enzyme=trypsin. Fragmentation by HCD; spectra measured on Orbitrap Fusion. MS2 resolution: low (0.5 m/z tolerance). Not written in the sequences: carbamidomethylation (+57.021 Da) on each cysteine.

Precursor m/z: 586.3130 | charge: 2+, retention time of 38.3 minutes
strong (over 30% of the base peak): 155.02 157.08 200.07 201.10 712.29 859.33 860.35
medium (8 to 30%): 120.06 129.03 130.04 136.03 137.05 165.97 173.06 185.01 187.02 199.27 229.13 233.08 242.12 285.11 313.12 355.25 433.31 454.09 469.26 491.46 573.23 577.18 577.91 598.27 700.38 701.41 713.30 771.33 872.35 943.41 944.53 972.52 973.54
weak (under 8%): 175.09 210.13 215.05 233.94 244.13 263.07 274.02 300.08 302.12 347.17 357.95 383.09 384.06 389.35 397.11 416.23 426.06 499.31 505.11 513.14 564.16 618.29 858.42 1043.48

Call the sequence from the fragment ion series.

Precursor m/z 586.3130 at 2+ works out to 1170.611 Da neutral mass.

Reading the y ions from the C-terminus, with water plus a proton (19.018) as the start:
y(n) 155.02: +136.00 = an unassigned stretch
y(n) 242.12: +87.10 = S
y(n) 355.25: +113.13 = L/I
y(n) 469.26: +114.01 = N
y(n) 598.27: +129.01 = E
y(n) 712.29: +114.02 = N
y(n) 859.33: +147.04 = F
y(n) 972.52: +113.19 = L/I
y(n) 1043.48: +70.96 = A
Gap between the last y ion and the whole peptide (MH+): 128.14 = a gap consistent with K/Q, or A + G

b series, read from the N-terminus, beginning at a proton (1.007):
b(n) 129.03: +128.02 = a gap consistent with K/Q, or A + G
b(n) 200.07: +71.04 = A
b(n) 313.12: +113.05 = L/I

Reading, N- to C-terminus: (128.02 Da)ALFNENLS(136.00 Da) (unresolved stretches are given as masses). L is written for L/I.

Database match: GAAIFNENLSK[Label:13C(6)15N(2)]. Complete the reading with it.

Gap 128.02 -> GA (128.059)
Gap 136.00 -> K[Label:13C(6)15N(2)] (136.109)
Whole peptide: calculated 1170.612 Da, measured 1170.611.

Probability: 99%
Assigned peaks: 155.02 y1+, 242.12 y2+, 355.25 y3+, 469.26 y4+, 598.27 y5+, 712.29 y6+, 859.33 y7+, 972.52 y8+, 1043.48 y9+, 129.03 b2+, 200.07 b3+, 313.12 b4+, 285.11 a4+, 577.18 parent-H2O++, 120.06 Imm-F, 713.30 y6+ isotope, 860.35 y7+ isotope, 973.54 y8+ isotope